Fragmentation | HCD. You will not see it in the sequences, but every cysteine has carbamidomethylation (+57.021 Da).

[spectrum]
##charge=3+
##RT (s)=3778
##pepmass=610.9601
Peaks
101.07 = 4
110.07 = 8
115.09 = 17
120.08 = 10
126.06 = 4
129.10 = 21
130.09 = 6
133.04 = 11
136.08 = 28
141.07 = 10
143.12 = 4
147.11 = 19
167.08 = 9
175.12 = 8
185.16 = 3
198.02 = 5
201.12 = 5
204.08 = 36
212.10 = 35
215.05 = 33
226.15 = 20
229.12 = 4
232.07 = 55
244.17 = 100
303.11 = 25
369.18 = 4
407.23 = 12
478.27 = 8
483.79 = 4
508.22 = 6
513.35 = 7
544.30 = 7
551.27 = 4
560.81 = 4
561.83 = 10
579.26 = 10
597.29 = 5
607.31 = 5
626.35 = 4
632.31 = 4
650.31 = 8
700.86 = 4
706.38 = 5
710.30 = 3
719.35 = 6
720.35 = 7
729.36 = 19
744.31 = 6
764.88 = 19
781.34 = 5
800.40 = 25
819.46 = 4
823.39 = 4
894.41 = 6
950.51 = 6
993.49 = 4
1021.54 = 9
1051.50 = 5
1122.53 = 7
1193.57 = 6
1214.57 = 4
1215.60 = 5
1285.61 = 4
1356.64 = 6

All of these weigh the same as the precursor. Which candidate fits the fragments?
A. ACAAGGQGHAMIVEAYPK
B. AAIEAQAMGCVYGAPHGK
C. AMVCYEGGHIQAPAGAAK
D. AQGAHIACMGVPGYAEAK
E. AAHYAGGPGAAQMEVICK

A - ACAAGGQGHAMIVEAYPK.

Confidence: almost certain
Ion assignments: y1 = 147.11 | y2 = 244.17 | y3 = 407.23 | y4 = 478.27 | y5 = 607.31 | y6 = 706.38 | y7 = 819.46 | y8 = 950.51 | y9 = 1021.54 | y13^2+ = 700.86 | y14^2+ = 729.36 | y15^2+ = 764.88 | y16^2+ = 800.40 | b2 = 232.07 | b3 = 303.11 | y1-H2O = 129.10 | y1-NH3 = 130.09 | y2-H2O = 226.15 | y14-H2O^2+ = 720.35 | a2 = 204.08 | VE-CO internal = 201.12 | VE internal = 229.12 | imm Q = 101.07 | imm H = 110.07 | imm C(cam) = 133.04 | imm Y = 136.08